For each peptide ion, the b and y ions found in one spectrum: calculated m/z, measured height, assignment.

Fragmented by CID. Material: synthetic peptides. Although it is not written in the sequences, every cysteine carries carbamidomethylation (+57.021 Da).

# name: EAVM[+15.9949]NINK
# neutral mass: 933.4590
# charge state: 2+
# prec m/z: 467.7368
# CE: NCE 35
147.113   0.35 <y1>
201.087   0.27 <b2>
244.645   0.14 <y4++>
261.156   1.00 <y2>
300.155   0.71 <b3>
318.163   0.27 <y5++>
367.697   0.25 <y6++>
374.240   0.40 <y3>
403.215   0.37 <y7++>
447.191   0.64 <b4>
488.283   0.12 <y4>
561.234   0.22 <b5>
635.318   0.20 <y5>
674.318   0.69 <b6>
734.387   0.16 <y6>
788.361   0.71 <b7>
805.424   0.91 <y7>

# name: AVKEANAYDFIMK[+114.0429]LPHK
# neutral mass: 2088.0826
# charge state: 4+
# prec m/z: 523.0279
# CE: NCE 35
171.113   0.03 <b2>
284.172   0.01 <y2>
307.169   0.03 <b6++>
342.687   0.04 <b7++>
368.727   0.01 <y5++>
376.551   0.02 <y8+++>
381.224   0.04 <y3>
414.894   0.06 <y9+++>
424.219   0.03 <b8++>
428.250   0.02 <b4>
434.247   0.06 <y6++>
469.248   0.21 <y10+++>
481.733   0.04 <b9++>
490.789   0.11 <y7++>
492.927   0.09 <y11+++>
494.309   0.04 <y4>
499.287   0.04 <b5>
530.941   0.01 <y12+++>
555.267   0.02 <b10++>
564.323   0.23 <y8++>
570.296   0.01 <b14+++>
597.635   0.02 <y14+++>
602.647   0.02 <b15+++>
611.809   0.02 <b11++>
613.330   0.09 <b6>
621.837   0.50 <y9++>
640.333   1.00 <y15+++>
648.333   0.02 <b16+++>
673.356   0.11 <y16+++>
677.329   0.03 <b12++>
684.367   0.15 <b7>
703.368   0.23 <y10++>
736.446   0.02 <y5>
738.887   0.14 <y11++>
798.398   0.02 <b13++>
867.487   0.02 <y6>
895.948   0.02 <y14++>

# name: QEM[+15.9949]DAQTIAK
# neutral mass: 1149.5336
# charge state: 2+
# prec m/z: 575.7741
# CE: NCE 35
218.150   0.38 <y2>
258.108   0.06 <b2>
331.234   0.25 <y3>
432.282   1.00 <y4>
447.223   0.31 <y8++>
560.340   0.81 <y5>
631.377   0.25 <y6>
746.404   0.31 <y7>
893.440   0.25 <y8>

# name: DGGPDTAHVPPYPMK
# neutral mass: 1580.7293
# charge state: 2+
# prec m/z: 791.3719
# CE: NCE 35
375.206   0.13 <y3>
442.157   0.01 <b5>
538.269   0.01 <y4>
570.797   0.02 <y10++>
604.273   0.05 <b12++>
614.242   0.02 <b7>
635.322   0.04 <y5>
652.799   0.02 <b13++>
676.837   0.07 <y12++>
705.348   0.10 <y13++>
732.375   1.00 <y6>
733.858   0.50 <y14++>
751.301   0.14 <b8>
831.443   0.10 <y7>
850.369   0.78 <b9>
947.422   0.02 <b10>
968.502   0.12 <y8>
1039.539   0.07 <y9>
1140.587   0.07 <y10>
1207.538   0.22 <b12>
1435.631   0.03 <b14>